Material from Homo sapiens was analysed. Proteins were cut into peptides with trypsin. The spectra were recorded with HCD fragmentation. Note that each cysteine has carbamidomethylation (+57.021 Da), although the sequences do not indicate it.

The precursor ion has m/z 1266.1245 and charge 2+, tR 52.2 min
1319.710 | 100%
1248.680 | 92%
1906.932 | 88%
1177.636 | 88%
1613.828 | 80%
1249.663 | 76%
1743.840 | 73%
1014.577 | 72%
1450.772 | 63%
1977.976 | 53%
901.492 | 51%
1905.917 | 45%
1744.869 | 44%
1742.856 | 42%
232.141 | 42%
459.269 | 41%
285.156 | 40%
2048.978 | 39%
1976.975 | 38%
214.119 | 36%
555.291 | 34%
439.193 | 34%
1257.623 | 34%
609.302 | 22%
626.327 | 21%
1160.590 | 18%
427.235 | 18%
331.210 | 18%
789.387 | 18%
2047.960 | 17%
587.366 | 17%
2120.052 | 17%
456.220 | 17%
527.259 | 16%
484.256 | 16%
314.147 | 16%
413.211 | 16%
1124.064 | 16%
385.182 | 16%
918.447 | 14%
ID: VNAQAAAYEYMAAYIENAKQVGR (confidence 0.99)
Modified residues: none
Elemental formula: C111H171N31O35S
Precursor error: +2.8 ppm
Intensity explained: 82%
Protein: COP9 signalosome complex subunit 5 (COPS5, Q92905)
Taxon: Homo sapiens
Order not shown by the fragments: V1-N2, E16-A18, G22-R23
Assigned peaks:
1319.710 | 100% <y12>
1248.680 | 92% <y11>
1906.932 | 88% <y16 isotope>
1177.636 | 88% <y10>
1613.828 | 80% <y14>
1249.663 | 76% <?>
1743.840 | 73% <?>
1014.577 | 72% <y9>
1450.772 | 63% <y13>
1977.976 | 53% <y17 isotope>
901.492 | 51% <y8>
1905.917 | 45% <y16>
1744.869 | 44% <?>
1742.856 | 42% <y15>
232.141 | 42% <y2>
459.269 | 41% <y4>
285.156 | 40% <b3>
2048.978 | 39% <y18 isotope>
1976.975 | 38% <y17>
214.119 | 36% <b2>
555.291 | 34% <b6>
439.193 | 34% <?>
1257.623 | 34% <precursor-NH3++>
609.302 | 22% <b7-NH3>
626.327 | 21% <b7>
1160.590 | 18% <y10-NH3>
427.235 | 18% <?>
331.210 | 18% <y3>
789.387 | 18% <b8>
2047.960 | 17% <y18>
587.366 | 17% <y5>
2120.052 | 17% <?>
456.220 | 17% <?>
527.259 | 16% <?>
484.256 | 16% <b5>
314.147 | 16% <internal-NAQ>
413.211 | 16% <b4>
1124.064 | 16% <y20++>
385.182 | 16% <internal-NAQA>
918.447 | 14% <b9>